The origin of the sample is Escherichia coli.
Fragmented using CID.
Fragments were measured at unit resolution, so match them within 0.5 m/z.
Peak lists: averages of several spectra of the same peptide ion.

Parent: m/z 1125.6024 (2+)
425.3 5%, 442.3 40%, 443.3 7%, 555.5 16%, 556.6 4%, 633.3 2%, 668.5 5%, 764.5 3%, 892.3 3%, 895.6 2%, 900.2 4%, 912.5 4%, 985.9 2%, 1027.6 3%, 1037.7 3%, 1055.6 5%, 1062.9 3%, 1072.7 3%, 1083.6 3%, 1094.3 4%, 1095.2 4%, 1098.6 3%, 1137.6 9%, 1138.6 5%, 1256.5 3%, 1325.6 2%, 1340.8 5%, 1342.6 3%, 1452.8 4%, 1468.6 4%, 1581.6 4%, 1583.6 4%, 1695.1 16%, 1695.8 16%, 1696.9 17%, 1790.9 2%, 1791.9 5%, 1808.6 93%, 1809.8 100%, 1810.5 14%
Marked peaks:
y4	442.3
y5	555.5
y6	668.5
y8	912.5
y12	1340.8
y13	1468.6
b10	1137.6
b15	1695.8
b16	1808.6
y4-NH3	425.3
y8-NH3	895.6
b7-H2O	764.5
b16-H2O	1790.9
b16-NH3	1791.9
y4 isotope	443.3
y5 isotope	556.6
b10 isotope	1138.6
b15 isotope	1696.9
Top candidate: Q[-17.0265]ELLTTLQNLSNDELLPVAR (0.90)
Modifications: cyclisation to pyroglutamate on Q1
Formula: C98H164N26O34
Protein: Phosphoenolpyruvate carboxylase (ppc, P00864)
Location: 54-73
Taxon: Escherichia coli